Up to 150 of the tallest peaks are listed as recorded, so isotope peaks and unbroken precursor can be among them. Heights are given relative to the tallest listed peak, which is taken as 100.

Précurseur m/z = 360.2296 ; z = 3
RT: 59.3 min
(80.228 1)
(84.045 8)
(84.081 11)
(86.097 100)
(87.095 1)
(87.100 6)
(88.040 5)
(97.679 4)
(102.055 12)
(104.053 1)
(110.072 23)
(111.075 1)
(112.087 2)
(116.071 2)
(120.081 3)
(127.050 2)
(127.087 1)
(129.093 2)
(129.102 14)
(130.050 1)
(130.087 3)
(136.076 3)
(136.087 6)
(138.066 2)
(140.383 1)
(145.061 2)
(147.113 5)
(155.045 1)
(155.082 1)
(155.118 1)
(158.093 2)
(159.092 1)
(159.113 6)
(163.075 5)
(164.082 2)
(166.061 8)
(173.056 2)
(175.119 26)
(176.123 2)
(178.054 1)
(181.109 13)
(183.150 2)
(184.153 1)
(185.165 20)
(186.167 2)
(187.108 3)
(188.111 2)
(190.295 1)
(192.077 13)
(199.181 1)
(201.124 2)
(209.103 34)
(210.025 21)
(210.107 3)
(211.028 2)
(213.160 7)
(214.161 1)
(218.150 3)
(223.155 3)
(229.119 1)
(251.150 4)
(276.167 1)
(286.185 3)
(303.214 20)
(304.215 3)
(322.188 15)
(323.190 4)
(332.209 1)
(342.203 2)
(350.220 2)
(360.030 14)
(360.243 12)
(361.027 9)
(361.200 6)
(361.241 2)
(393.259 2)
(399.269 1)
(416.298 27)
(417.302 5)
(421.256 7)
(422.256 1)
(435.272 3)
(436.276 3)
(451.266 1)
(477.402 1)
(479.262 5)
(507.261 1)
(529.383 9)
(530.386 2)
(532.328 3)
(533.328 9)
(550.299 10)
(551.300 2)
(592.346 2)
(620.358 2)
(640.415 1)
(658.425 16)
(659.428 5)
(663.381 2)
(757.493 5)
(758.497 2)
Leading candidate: AHLVEILKR
Match probability: 99%
PTMs: none; Chemical formula: C49H87N15O12; Theoretical neutral mass: 1077.6659 Da; Matched intensity: 67%; Bond coverage: 7 of 8; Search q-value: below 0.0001; From protein: Uncharacterized protein (LtaPh_3510000, A0A640KYG1); Protein positions: 208-216; Measured neutral mass: 1077.667 Da; Order not shown by the fragments: A1-H2
Peak assignments:
84.045: immonium E-H2O
84.081: immonium K-NH3
86.097: immonium L/I
87.100: immonium L/I isotope
102.055: immonium E
110.072: immonium H
111.075: immonium H isotope
112.087: immonium R-NH3
158.093: y1-NH3
175.119: y1
176.123: y1 isotope
181.109: a2
185.165: internal LV-CO
186.167: internal LV-CO isotope
201.124: internal VE-CO
209.103: b2
210.107: b2 isotope
213.160: internal LV
214.161: internal LV isotope
223.155: internal HL-CO
229.119: internal VE
251.150: internal HL
286.185: y2-NH3
303.214: y2
304.215: y2 isotope
322.188: b3
323.190: b3 isotope
342.203: internal LVE
350.220: internal HLV
393.259: a4
399.269: y3-NH3
416.298: y3
417.302: y3 isotope
421.256: b4
422.256: b4 isotope
479.262: internal HLVE
529.383: y4
530.386: y4 isotope
550.299: b5
551.300: b5 isotope
640.415: y5-H2O
658.425: y5
659.428: y5 isotope
663.381: b6
757.493: y6
758.497: y6 isotope

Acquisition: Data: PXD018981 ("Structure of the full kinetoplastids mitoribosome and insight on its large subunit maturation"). The study's record names Leishmania tarentolae and Trypanosoma cruzi cruzi. The proteins were cleaved with trypsin. Precursors were fragmented using HCD; instrument: Q Exactive.